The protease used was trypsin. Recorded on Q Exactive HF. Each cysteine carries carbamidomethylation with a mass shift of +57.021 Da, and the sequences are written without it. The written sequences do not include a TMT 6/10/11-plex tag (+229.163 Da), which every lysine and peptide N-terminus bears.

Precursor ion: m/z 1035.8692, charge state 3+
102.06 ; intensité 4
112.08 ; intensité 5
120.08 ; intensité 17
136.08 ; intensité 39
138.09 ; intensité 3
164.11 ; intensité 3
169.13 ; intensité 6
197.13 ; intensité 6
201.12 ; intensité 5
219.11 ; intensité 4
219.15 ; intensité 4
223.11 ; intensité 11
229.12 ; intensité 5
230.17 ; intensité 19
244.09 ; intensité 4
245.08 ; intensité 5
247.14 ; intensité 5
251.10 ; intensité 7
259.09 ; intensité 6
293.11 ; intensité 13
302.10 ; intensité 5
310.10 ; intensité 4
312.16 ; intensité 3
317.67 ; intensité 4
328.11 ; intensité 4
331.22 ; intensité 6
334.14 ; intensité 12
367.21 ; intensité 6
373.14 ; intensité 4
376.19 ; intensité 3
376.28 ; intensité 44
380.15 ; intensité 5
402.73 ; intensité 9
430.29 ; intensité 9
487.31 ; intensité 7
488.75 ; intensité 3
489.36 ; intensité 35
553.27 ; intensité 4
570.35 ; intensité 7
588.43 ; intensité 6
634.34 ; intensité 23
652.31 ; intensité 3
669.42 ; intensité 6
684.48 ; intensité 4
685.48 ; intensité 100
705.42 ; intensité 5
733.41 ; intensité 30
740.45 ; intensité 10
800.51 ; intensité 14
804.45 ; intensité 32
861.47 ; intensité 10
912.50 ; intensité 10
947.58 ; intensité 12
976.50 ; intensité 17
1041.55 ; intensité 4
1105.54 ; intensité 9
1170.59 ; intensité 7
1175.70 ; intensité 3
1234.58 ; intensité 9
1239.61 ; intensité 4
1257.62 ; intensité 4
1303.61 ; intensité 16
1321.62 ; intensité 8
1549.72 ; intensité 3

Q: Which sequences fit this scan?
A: TVGM[+15.9949]VAGDEESYEVFADLFDPVIK (confidence 99%)

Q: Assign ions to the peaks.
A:
- 376.28: y1
- 489.36: y2
- 588.43: y3
- 685.48: y4
- 800.51: y5
- 947.58: y6
- 1175.70: y8
- 331.22: b1
- 430.29: b2
- 487.31: b3
- 634.34: b4
- 733.41: b5
- 804.45: b6
- 861.47: b7
- 976.50: b8
- 1105.54: b9
- 1234.58: b10
- 1321.62: b11
- 570.35: b4-64
- 669.42: b5-64
- 740.45: b6-64
- 912.50: b8-64
- 1041.55: b9-64
- 1170.59: b10-64
- 1257.62: b11-64
- 1303.61: b11-18
- 1549.72: b13-64
- 705.42: a5
- 169.13: int PV-28
- 197.13: int PV
- 201.12: int EV-28
- 219.11: int FA
- 219.15: int VF-28
- 223.11: int SY-28
- 229.12: int EV
- 244.09: int AGD
- 245.08: int DE
- 247.14: int VF
- 251.10: int SY
- 259.09: int EE
- 293.11: int YE
- 302.10: int GDE
- 312.16: int DPV
- 334.14: int FAD
- 373.14: int AGDE
- 376.19: int EVF
- 380.15: int ESY
- 102.06: immonium E
- 120.08: immonium F
- 136.08: immonium Y
- 230.17: intact tag